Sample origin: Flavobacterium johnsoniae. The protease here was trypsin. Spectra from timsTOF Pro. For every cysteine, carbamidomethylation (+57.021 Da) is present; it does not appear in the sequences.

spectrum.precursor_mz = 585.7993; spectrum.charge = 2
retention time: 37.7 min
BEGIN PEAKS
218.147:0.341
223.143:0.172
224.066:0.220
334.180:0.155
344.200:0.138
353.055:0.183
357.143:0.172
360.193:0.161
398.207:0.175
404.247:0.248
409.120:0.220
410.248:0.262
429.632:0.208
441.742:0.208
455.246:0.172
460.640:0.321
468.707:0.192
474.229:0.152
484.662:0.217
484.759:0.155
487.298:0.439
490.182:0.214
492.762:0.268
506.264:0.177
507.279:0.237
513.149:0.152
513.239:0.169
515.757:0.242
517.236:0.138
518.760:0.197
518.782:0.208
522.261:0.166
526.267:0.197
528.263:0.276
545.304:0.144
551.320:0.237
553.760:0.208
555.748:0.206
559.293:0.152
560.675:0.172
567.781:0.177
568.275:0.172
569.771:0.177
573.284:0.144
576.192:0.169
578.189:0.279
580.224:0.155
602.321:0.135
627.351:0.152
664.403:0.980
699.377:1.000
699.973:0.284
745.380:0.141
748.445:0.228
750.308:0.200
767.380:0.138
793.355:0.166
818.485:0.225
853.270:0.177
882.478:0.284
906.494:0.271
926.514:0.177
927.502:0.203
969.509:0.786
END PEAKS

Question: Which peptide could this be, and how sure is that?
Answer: NSSAM[Oxidation]LFVSAK
Match confidence: 0.99

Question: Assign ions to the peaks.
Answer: y4 (404.247) | y5 (551.320) | y6 (664.403) | y8 (882.478) | y8^2 (441.742) | y9 (969.509) | b7-NH3 (750.308) | int FVS (334.180)

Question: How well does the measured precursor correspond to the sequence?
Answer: Error +7.7 ppm vs. calculated m/z 585.7948.

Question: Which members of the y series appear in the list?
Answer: y4, y5, y6, y8 and y9.